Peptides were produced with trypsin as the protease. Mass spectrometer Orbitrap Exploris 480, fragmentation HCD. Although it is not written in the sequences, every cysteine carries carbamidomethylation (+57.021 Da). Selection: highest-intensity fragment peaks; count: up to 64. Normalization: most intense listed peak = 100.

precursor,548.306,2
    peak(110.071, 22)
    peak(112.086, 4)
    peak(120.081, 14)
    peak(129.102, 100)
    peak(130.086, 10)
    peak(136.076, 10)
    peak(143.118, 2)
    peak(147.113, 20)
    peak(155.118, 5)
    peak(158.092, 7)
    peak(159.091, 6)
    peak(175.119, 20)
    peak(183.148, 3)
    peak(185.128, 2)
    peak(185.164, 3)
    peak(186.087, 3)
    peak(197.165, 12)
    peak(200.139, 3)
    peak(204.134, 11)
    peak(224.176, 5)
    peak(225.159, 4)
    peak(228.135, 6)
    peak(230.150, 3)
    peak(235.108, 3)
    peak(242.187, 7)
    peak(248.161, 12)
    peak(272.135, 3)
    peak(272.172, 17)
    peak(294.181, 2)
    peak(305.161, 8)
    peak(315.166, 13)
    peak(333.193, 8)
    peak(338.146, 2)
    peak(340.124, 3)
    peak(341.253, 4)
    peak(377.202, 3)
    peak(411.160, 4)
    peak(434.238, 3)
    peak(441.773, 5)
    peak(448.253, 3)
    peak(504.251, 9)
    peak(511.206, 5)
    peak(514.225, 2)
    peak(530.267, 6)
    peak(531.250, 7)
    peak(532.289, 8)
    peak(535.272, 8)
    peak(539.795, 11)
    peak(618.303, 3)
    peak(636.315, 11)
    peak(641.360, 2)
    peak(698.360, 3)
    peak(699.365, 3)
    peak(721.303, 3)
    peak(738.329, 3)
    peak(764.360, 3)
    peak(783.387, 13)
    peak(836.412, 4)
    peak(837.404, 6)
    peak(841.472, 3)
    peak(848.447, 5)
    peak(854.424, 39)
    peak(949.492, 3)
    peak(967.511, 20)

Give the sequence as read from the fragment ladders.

The neutral mass is 1094.597 Da for the 2+ precursor at m/z 548.306.

The y ladder begins at 19.018 (water plus a proton) and is read from the C-terminus:
y1 147.113: +128.095 = K
y2 248.161: +101.048 = T
y3 377.202: +129.041 = E
y5 535.272: +158.070 = perhaps A + S, or G + T (order unknown)
y6 636.315: +101.043 = T
y7 783.387: +147.072 = F
y8 854.424: +71.037 = A
y9 967.511: +113.087 = L/I
End of the y ladder to MH+: 128.09 = K

Start at 1.007 (a proton) and follow the b series from the N-terminus:
b2 242.187: +241.180 = perhaps K + L/I (order unknown)
b(n) 848.447: +606.260 = residues not identified by this step
b(n) 949.492: +101.045 = T
Step from the final b ion to the whole peptide (MH+ - H2O): 128.10 = K

What the steps support is KLAFT<gap 158.070>ETK; they leave the rest open. L is written for L/I.

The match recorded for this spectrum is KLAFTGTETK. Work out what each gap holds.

GT accounts for the 158.070 gap (calc. 158.069).
Peptide mass: 1094.597 Da (calculated).

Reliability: confident, 99%
Interpreted peaks:
Imm-F: 120.08
y1-H2O: 129.10
y1-NH3: 130.09
y1: 147.11
b2-H2O: 224.18
b2-NH3: 225.16
y2-H2O: 230.15
b2: 242.19
y2: 248.16
b5-H2O++: 272.17
y3: 377.20
y5: 535.27
prec-NH3++: 539.80
y6-H2O: 618.30
y6: 636.32
y7: 783.39
y8-H2O: 836.41
y8-NH3: 837.40
b8: 848.45
y8: 854.42
b9: 949.49
y9: 967.51